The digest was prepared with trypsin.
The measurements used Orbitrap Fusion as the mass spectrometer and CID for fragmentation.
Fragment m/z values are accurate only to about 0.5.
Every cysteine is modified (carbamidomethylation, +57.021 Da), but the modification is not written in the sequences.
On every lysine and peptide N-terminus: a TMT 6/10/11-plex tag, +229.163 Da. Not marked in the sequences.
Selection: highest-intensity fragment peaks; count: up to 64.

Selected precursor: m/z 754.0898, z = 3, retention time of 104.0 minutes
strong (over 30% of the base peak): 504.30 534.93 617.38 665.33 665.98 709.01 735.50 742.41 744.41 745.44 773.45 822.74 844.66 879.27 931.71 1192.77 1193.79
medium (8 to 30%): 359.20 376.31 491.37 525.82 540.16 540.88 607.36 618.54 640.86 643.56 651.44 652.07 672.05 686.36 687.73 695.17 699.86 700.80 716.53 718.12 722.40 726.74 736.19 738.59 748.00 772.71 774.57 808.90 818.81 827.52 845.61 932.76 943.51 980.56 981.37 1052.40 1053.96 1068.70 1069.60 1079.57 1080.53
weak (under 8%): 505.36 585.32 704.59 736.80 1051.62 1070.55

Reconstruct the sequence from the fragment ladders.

The precursor at m/z 754.0898, charge 3+, has a neutral mass of 2259.248 Da.

The y ions, taken from the C-terminus, build up from water plus a proton (19.018):
y1 376.31: +357.29 = K(+229.16)
y2 504.30: +127.99 = Q
y3 617.38: +113.08 = L/I
y4 716.53: +99.15 = V
y5 773.45: +56.92 = G
y6 844.66: +71.21 = A
y7 931.71: +87.05 = S
y8 1068.70: +136.99 = H
Delta mass, final y ion to intact peptide (MH+): 1191.55 = residues not identified by this step

b series read N-terminus first; origin at a proton (1.007):
b? 607.36: +606.35 = residues not identified by this step
b? 980.56: +373.20 = residues not identified by this step
b? 1079.57: +99.01 = V
b? 1192.77: +113.20 = L/I

Together the steps give [606.35 Da][373.20 Da]VLHSAGVLQK, with each open stretch written as its mass. Mass does not tell L from I, so L stands for either.

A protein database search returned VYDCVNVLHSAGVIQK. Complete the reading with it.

606.35 Da is [TMT6plex]-VYD, whose residues add up to 606.322.
373.20 Da is C[Carbamidomethyl]VN, whose residues add up to 373.142.
Peptide mass: 2259.245 Da (calculated).

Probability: 99%
Marked peaks: y1 (376.31); y2 (504.30); y3 (617.38); y4 (716.53); y5 (773.45); y6 (844.66); y7 (931.71); y8 (1068.70); y8(2+) (534.93); y10(2+) (640.86); b3 (607.36); b6 (980.56); b7 (1079.57); b8 (1192.77); b9(2+) (665.33); b10(2+) (709.01); b11(2+) (744.41); b13(2+) (822.74); b14(2+) (879.27); b11-H2O(2+) (735.50); y1-NH3 or y4(2+) (359.20); y13(2+) or y6-NH3 (827.52); y2 isotope (505.36); y3 isotope (618.54); y5 isotope (774.57); y6 isotope (845.61); y7 isotope (932.76); b6 isotope (981.37); y8 isotope (1069.60); b8 isotope (1193.79)